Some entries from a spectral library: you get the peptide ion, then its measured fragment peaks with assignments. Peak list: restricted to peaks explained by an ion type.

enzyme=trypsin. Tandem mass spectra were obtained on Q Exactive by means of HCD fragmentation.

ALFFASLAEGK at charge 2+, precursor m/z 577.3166
84.04 2 imm E-H2O
84.08 6 imm K-NH3
86.10 100 imm L/I
102.06 3 imm E
120.08 92 imm F
129.10 10 y1-H2O
130.09 3 y1-NH3
147.11 5 y1
157.13 54 a2
173.13 4 internal SL-CO
185.13 37 b2
186.12 4 y2-H2O
201.09 2 internal AE
201.12 4 internal SL
204.13 18 y2
219.11 3 internal FA
233.16 3 internal LF-CO
254.15 3 internal ASL-H2O
261.16 2 internal LF
267.15 22 internal FF-CO
272.16 4 internal ASL
288.13 2 internal FAS-H2O
295.14 9 internal FF
306.14 2 internal FAS
315.17 7 y3-H2O
332.20 7 b3
333.18 8 y3
343.20 2 internal ASLA
366.18 3 internal FFA
404.21 12 y4
517.30 4 y5
604.33 11 y6
657.35 2 y7-H2O
675.37 23 y7
822.43 16 y8
969.50 10 y9
Assignment confidence: 0.99

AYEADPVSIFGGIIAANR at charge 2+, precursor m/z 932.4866
136.08 34 imm Y
169.13 20 internal PV-CO
175.12 10 y1
183.08 5 internal EA-H2O
197.13 15 internal PV
201.09 5 internal EA
207.11 57 a2
213.09 10 internal DP
228.13 3 internal GGI
235.11 50 b2
261.16 4 internal IF
262.12 4 internal FGG
265.12 3 internal YE-CO
266.15 10 internal PVS-H2O
284.12 11 internal ADP
284.16 13 internal PVS
289.16 6 y2
293.11 10 internal YE
298.10 17 internal EAD-H2O
312.15 4 internal DPV
316.11 15 internal EAD
360.20 9 y3
364.15 29 b3
397.24 5 internal PVSI
413.17 11 internal EADP
431.24 17 y4
435.19 6 b4
479.18 8 internal YEAD
532.20 4 b5-H2O
544.32 13 y5
550.21 10 b5
657.40 3 y6
657.88 5 y13 2+
714.42 10 y7
746.33 4 b7
771.45 39 y8
833.36 3 b8
918.51 70 y9
1031.60 22 y10
1118.63 57 y11
1217.70 10 y12
1297.73 4 y13-NH3
1314.75 100 y13
1429.78 15 y14
1500.82 8 y15
Assignment confidence: 0.99

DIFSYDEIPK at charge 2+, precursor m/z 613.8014
86.10 20 imm L/I
88.04 2 a1
101.11 1 imm K
120.08 51 imm F
129.10 6 y1-H2O
130.09 2 y1-NH3
136.08 8 imm Y
147.11 6 y1
201.12 100 a2
207.11 8 internal FS-CO
223.11 2 internal SY-CO
226.15 6 y2-H2O
229.12 19 b2
235.11 5 internal FS
244.16 42 y2
245.08 5 internal DE
251.10 2 internal SY
279.10 3 internal YD
357.25 3 y3
358.16 3 internal DEI
366.13 4 internal SYD
376.19 2 b3
408.14 5 internal YDE
486.29 3 y4
495.17 7 internal SYDE
513.20 2 internal FSYD
601.32 3 y5
764.38 6 y6
851.41 10 y7
998.48 9 y8
Assignment confidence: 0.99

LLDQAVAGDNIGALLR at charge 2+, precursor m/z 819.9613
171.11 3 internal AV
172.11 2 internal QA-CO
175.12 10 y1
185.13 2 internal AL
199.18 25 a2
200.10 5 internal QA
227.17 18 b2
229.12 4 internal LD
242.15 3 internal AVA
244.09 23 internal DQ
271.18 2 y2-NH3
288.20 5 y2
299.17 7 internal QAV
315.13 32 internal DQA
342.20 13 b3
355.23 2 internal IGAL
357.18 11 internal LDQ
401.29 5 y3
414.20 8 internal DQAV
428.21 15 internal LDQA
470.26 6 b4
472.32 3 y4
513.30 5 a5
523.29 4 b5-H2O
524.27 2 b5-NH3
529.34 14 y5
541.30 12 b5
622.36 2 b6-H2O
640.36 5 b6
642.43 5 y6
756.47 25 y7
871.50 7 y8
928.52 58 y9
982.54 3 y10-NH3
999.56 100 y10
1098.62 54 y11
1169.66 29 y12
1280.70 4 y13-NH3
1297.72 5 y13
1412.75 11 y14
Assignment confidence: 0.99